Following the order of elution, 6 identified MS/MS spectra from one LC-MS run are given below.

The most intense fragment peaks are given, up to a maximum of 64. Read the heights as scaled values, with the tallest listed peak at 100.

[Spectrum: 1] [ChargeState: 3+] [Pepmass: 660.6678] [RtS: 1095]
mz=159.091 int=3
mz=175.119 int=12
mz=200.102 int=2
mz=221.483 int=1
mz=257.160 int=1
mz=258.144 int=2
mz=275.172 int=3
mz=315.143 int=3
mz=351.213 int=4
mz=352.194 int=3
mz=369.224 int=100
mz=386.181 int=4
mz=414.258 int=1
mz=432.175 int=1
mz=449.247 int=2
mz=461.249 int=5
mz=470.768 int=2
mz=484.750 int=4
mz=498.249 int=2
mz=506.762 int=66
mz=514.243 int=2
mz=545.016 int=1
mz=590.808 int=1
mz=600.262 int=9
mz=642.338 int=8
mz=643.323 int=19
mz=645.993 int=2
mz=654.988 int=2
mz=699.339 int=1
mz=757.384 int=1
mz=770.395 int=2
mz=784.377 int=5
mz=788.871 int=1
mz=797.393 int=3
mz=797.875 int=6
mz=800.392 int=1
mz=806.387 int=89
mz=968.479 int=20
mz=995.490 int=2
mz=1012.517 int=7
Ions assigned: [(175.119, "y1"), (258.144, "int(KE)"), (351.213, "y3-18"), (352.194, "y3-17"), (369.224, "y3"), (414.258, "b3"), (449.247, "b7^2+"), (484.750, "y10^2+"), (498.249, "b8-17^2+"), (506.762, "b8^2+"), (590.808, "b10^2+"), (654.988, "precursor-17^3+"), (699.339, "y7"), (797.393, "b15-18^2+"), (797.875, "b15-17^2+"), (800.392, "y8"), (806.387, "b15^2+"), (968.479, "y10"), (995.490, "b8-17"), (1012.517, "b8")]
What it could be:
1) TRRPKEEDPATGTGDPPR [0.90]
Backbone bonds with an ion: 7 of 17; Precursor neutral mass: 1978.982 Da

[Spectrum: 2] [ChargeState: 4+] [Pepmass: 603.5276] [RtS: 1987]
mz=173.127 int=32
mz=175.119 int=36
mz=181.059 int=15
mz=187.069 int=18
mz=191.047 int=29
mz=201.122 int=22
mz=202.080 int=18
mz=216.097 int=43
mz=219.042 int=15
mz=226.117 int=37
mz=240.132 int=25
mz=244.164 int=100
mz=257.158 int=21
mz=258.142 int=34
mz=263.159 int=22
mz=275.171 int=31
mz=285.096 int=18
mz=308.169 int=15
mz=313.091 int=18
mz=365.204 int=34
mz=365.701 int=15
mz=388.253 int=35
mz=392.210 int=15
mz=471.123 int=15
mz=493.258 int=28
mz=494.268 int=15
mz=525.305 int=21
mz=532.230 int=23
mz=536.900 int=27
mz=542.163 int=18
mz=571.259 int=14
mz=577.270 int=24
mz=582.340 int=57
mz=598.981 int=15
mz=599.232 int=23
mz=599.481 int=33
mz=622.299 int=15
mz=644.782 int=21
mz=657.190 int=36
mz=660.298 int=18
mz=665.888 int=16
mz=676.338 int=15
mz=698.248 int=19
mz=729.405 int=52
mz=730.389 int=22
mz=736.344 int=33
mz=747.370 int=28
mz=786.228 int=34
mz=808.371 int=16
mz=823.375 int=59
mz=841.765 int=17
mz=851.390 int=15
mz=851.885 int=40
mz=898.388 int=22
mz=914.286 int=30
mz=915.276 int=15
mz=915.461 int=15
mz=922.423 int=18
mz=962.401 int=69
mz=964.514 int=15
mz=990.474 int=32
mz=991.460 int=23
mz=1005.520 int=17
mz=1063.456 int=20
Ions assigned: [(392.210, "y4"), (493.258, "y5"), (532.230, "b8^2+"), (622.299, "y6"), (644.782, "b10^2+"), (736.344, "y7"), (823.375, "y8"), (962.401, "b7"), (1063.456, "b8")]
What it could be:
1) KMSEHYWTPQSNVSNETSTGK [0.90]
Backbone bonds with an ion: 8 of 20; Precursor neutral mass: 2410.081 Da

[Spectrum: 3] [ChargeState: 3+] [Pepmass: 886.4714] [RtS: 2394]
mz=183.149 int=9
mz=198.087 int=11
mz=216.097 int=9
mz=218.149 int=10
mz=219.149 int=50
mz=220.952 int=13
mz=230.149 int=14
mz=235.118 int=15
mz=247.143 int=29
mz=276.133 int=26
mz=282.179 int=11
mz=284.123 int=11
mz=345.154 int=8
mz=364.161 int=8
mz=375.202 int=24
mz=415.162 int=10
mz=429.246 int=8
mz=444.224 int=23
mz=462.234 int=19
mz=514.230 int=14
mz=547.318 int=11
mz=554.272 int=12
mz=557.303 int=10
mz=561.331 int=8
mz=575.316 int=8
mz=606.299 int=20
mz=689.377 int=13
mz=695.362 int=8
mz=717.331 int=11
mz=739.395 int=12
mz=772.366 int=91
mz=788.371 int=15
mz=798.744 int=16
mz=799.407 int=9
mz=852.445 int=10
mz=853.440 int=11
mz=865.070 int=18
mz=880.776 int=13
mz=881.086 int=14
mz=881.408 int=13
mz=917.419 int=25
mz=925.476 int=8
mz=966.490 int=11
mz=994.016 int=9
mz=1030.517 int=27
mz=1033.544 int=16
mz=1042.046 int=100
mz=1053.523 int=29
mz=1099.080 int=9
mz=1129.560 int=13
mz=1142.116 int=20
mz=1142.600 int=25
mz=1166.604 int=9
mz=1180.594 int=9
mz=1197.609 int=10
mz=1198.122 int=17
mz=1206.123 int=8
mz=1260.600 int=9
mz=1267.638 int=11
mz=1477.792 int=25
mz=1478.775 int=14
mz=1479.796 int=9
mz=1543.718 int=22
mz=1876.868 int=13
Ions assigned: [(198.087, "int(QS-18)"), (216.097, "int(QS)"), (218.149, "y2"), (219.149, "a2"), (235.118, "int(PH)"), (247.143, "b2"), (276.133, "int(FQ)"), (364.161, "int(PHE)"), (375.202, "b3"), (444.224, "b4-18"), (462.234, "b4"), (547.318, "a5"), (557.303, "b5-18"), (561.331, "y5"), (575.316, "b5"), (606.299, "int(PHENK)"), (689.377, "y6"), (739.395, "y13^2+"), (852.445, "y7"), (853.440, "y22^3+"), (880.776, "precursor-17^3+"), (966.490, "y8"), (1033.544, "y18-17^2+"), (1042.046, "y18^2+"), (1053.523, "y9"), (1142.116, "y20^2+"), (1166.604, "y10"), (1180.594, "b10"), (1197.609, "y21-17^2+"), (1206.123, "y21^2+"), (1267.638, "y11"), (1477.792, "y13")]
What it could be:
1) VFQSLPHENKPLTLSNYQTNKAK [0.99]
Backbone bonds with an ion: 14 of 22; Precursor neutral mass: 2656.392 Da

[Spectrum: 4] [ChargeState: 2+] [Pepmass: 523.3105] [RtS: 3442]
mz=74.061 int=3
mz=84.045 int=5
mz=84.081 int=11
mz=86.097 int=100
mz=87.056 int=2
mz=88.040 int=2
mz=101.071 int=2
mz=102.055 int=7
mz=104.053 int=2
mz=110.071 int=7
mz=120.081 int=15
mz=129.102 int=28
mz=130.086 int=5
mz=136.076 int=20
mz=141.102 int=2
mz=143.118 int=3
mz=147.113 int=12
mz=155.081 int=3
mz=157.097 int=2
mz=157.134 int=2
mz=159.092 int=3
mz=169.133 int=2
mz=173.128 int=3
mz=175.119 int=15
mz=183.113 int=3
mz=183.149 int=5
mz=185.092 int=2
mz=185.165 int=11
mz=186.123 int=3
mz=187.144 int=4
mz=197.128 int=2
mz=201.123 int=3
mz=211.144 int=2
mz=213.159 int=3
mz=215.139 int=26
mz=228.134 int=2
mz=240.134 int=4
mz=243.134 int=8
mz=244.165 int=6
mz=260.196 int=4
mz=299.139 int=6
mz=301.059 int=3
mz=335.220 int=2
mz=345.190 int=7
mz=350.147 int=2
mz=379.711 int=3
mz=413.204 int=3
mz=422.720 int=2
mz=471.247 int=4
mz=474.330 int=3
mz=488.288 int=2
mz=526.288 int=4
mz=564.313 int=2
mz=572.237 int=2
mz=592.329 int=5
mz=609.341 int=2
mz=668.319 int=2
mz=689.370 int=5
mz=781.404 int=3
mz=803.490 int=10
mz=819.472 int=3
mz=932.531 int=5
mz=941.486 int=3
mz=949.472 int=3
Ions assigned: [(74.061, "imm(T)"), (84.045, "imm(E-18)"), (84.081, "imm(K-17)"), (86.097, "imm(L/I)"), (88.040, "imm(D)"), (102.055, "imm(E)"), (129.102, "y1-18"), (130.086, "y1-17"), (147.113, "y1"), (215.139, "a2"), (243.134, "b2"), (260.196, "y2"), (474.330, "y4"), (803.490, "y7"), (932.531, "y8")]
What it could be:
1) LEDTITLIK [0.99]
Backbone bonds with an ion: 5 of 8; Precursor neutral mass: 1044.606 Da

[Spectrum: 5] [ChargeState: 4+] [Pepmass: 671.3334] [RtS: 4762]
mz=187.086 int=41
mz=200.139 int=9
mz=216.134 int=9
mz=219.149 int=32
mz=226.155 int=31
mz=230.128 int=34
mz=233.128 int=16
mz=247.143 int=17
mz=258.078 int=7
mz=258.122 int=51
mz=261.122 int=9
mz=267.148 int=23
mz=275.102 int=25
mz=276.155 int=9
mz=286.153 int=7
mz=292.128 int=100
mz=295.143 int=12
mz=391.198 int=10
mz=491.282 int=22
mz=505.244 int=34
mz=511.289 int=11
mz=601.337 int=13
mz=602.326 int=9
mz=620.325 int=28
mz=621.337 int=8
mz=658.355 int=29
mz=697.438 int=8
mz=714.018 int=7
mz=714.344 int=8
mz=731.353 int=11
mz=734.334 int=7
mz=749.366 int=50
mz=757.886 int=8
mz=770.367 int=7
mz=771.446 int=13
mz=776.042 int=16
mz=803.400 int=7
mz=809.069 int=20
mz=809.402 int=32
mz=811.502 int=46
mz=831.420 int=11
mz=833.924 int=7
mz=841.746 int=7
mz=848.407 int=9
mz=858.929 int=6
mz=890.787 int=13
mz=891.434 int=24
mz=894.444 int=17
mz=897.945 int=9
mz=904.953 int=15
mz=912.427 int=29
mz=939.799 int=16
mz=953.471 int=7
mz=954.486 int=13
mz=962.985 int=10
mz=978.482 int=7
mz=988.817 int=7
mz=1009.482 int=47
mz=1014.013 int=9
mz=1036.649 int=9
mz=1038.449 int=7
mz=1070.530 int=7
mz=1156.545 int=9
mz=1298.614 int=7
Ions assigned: [(230.128, "a2"), (258.122, "b2"), (714.018, "y19^3+"), (776.042, "y20^3+"), (809.069, "y21^3+"), (809.402, "y21^3+ isotope"), (811.502, "y7"), (858.929, "y15^2+"), (894.444, "y16^2+"), (962.985, "y17^2+"), (1036.649, "y9"), (1070.530, "y19^2+")]
What it could be:
1) AWVWNTHADFADECPKPELLAIR [0.90]
Backbone bonds with an ion: 8 of 22; Precursor neutral mass: 2681.304 Da
Another precursor seems to contribute: YQVFFFGTHETAFLGPKDLFPYEESKEK (5+, m/z 671.73): y2 276.155, b2 292.128, b3 391.198, y4 491.282, y5 620.325, y6 749.366, y7 912.427, y8 1009.482, y9 1156.545

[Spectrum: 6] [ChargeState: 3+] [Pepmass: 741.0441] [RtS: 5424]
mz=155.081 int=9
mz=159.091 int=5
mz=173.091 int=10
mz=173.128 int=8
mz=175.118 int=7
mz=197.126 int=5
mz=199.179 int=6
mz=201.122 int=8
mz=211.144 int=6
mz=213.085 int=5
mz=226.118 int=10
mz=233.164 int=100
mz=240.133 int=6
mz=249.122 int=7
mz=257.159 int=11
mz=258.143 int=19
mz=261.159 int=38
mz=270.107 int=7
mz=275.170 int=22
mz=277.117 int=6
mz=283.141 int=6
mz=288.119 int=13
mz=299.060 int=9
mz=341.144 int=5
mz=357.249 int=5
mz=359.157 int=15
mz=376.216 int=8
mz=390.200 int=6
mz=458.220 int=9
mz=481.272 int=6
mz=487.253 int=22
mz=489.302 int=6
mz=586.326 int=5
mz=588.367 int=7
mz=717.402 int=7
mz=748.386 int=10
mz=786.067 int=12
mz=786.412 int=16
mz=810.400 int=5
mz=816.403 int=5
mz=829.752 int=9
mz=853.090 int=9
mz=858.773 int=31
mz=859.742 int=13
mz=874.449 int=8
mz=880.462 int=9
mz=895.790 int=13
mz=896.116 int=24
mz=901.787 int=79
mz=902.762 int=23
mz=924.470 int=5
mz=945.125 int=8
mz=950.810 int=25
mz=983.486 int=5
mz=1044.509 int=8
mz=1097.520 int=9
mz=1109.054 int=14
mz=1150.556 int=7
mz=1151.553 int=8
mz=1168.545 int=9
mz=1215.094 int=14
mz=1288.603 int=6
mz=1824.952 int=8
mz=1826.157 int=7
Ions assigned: [(155.081, "b2-18"), (173.091, "b2"), (201.122, "y2-17"), (270.107, "b3-18"), (288.119, "b3"), (341.144, "b4-18"), (359.157, "b4"), (376.216, "y4"), (458.220, "b5"), (489.302, "y5"), (588.367, "y6"), (717.402, "y7"), (880.462, "y8"), (983.486, "y9"), (1097.520, "y10"), (1150.556, "y11-18"), (1151.553, "y11-17"), (1168.545, "y11")]
What it could be:
1) ATDAVGPQLSLANCYEVLSAAK [0.99]
Backbone bonds with an ion: 12 of 21; Precursor neutral mass: 2220.110 Da

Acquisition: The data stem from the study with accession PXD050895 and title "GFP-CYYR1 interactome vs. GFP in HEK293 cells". The biological material was derived from Homo sapiens. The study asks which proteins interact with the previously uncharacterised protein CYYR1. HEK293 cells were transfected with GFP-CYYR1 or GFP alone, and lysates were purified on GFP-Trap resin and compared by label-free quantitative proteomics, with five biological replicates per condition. Recorded for this sample: strain: HEK293; material: cell lysate; extract: GFP-Trap affinity pull-down. Digestion: trypsin. Measured on Q Exactive HF-X (HCD).